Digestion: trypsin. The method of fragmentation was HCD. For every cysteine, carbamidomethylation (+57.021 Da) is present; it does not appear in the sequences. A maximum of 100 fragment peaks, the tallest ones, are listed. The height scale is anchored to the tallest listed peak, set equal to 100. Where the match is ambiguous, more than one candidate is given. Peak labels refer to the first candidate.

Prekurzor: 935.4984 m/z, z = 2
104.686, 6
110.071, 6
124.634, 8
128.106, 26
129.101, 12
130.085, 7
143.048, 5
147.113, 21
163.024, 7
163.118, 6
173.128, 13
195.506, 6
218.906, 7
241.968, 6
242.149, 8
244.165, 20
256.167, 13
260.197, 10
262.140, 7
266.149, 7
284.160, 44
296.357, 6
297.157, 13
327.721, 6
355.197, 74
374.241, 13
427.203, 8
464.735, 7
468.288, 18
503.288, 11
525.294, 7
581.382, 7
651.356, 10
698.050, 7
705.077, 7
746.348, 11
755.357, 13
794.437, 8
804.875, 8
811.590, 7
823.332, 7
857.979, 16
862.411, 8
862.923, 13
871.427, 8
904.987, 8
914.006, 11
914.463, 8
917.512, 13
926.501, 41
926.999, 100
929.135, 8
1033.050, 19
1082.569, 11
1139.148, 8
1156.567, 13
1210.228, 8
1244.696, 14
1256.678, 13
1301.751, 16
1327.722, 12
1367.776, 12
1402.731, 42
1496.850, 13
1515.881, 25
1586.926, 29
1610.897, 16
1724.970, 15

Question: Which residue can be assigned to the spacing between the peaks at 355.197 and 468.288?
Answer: The two peaks differ by 113.091; this matches leucine or isoleucine (L/I), residue mass 113.084.

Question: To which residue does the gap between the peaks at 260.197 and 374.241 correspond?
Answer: The step is 114.044; asparagine (N) has residue mass 114.043 and matches it.

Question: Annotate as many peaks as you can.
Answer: 128.106 a1, 129.101 y1-18, 130.085 y1-17, 147.113 y1, 256.167 a2, 260.197 y2, 266.149 b2-18, 284.160 b2, 355.197 b3, 374.241 y3, 468.288 b4, 503.288 y4, 651.356 y12^2, 926.501 precursor-18^2, 926.999 precursor-17^2, 1082.569 b10, 1402.731 y13

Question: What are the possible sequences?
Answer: [Acetyl]-LQALTGNEGRVSVENIK
Posterior probability: 99%

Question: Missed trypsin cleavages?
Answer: 1, namely after R10.

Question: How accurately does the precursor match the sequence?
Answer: Calculation gives m/z 935.5051, hence an error of -7.1 ppm.

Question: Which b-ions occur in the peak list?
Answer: b2, b3, b4 and b10.

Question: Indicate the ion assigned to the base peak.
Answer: The ion precursor-17^2 accounts for m/z 926.999: the whole peptide after loss of ammonia.